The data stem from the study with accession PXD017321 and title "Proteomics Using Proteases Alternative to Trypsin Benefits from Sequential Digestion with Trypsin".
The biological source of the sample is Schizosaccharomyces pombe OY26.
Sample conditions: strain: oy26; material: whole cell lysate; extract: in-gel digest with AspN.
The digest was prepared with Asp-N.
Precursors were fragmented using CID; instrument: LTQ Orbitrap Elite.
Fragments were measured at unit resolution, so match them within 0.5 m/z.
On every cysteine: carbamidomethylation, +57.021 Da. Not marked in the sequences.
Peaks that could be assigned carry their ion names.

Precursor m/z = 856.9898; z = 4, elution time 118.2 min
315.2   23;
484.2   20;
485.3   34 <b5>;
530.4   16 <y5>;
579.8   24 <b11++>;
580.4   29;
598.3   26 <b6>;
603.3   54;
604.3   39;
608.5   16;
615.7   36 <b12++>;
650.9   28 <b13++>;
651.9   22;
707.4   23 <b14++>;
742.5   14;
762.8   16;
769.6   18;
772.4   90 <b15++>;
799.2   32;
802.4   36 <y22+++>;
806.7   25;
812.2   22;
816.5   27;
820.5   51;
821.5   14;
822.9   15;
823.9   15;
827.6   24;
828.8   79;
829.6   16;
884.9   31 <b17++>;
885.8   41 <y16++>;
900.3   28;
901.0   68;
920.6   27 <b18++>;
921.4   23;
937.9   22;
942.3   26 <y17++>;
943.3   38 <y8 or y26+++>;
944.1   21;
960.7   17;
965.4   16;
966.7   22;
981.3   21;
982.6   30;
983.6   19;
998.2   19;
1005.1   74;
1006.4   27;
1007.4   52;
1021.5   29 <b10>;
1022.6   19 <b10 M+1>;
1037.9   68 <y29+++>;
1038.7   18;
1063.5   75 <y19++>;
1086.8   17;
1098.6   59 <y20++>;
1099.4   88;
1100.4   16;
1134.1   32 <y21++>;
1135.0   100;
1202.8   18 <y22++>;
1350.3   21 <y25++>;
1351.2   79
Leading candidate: DAQVALKPVVHAALEILALEELTGRKEPTVIT, 99%
Elemental formula: C154H262N40O47; Theoretical neutral mass: 3423.9341 Da; Mass error: -1.2 ppm; Intensity explained: 37%; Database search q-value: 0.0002; Protein: Phosphoglucomutase (SPBC32F12.10, O74374); Protein positions: 523-554; Species: Schizosaccharomyces pombe; Residues the ladder does not order: D1-Q3, V4-A5, P8-V10, L19-E27, P28-T32